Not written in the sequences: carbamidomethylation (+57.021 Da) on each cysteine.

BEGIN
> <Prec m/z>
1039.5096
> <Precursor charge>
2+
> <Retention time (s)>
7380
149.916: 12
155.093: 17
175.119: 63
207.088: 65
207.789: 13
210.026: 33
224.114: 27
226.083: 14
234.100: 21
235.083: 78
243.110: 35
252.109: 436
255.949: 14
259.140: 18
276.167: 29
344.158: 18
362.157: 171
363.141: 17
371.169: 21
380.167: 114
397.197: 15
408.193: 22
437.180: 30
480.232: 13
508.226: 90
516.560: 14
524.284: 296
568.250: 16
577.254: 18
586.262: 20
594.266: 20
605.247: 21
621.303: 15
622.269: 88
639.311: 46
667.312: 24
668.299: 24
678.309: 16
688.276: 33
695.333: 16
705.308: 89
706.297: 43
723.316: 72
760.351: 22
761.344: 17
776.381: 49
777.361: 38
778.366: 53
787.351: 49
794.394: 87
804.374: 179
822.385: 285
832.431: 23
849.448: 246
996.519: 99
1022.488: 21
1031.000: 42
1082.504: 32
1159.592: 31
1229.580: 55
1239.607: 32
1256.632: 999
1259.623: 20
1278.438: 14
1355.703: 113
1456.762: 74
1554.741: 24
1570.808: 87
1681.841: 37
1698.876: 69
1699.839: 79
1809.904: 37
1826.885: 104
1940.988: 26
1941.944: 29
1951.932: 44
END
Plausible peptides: {"HNQQNTVPYFPLDTFTR": 0.99}
PTMs: none
Precursor error: +1.4 ppm
Explained intensity: 84%
Bonds covered: 13 of 16
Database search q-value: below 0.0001
Source protein: Ribosomal protein S6 (LtaPh_3404400, A0A640KX95)
Protein positions: 106-122
Protein's organism: Leishmania tarentolae
Order taken from the database: H1-N2, P11-L12, T14-F15
Explained peaks:
175.119  y1
276.167  y2
524.284  y4
639.311  y5
849.448  y7
996.519  y8
1159.592  y9
1256.632  y10
1355.703  y11
1456.762  y12
1570.808  y13
1698.876  y14
1826.885  y15
252.109  b2
380.167  b3
508.226  b4
622.269  b5
723.316  b6
822.385  b7
1082.504  b9
1229.580  b10
1554.741  b13
259.140  y2-NH3
621.303  y5-H2O
832.431  y7-NH3
1239.607  y10-NH3
1681.841  y14-NH3
1809.904  y15-NH3
234.100  b2-H2O
235.083  b2-NH3
362.157  b3-H2O
363.141  b3-NH3
605.247  b5-NH3
705.308  b6-H2O
706.297  b6-NH3
804.374  b7-H2O
224.114  a2
480.232  a4
794.394  a7
1031.000  precursor-NH3++
243.110  NQ internal
344.158  QNT internal
371.169  NQQ internal
408.193  PYF internal

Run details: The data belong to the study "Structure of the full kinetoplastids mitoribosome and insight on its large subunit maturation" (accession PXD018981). The study's record names Leishmania tarentolae and Trypanosoma cruzi cruzi. Cleaved with trypsin. Instrument: Q Exactive.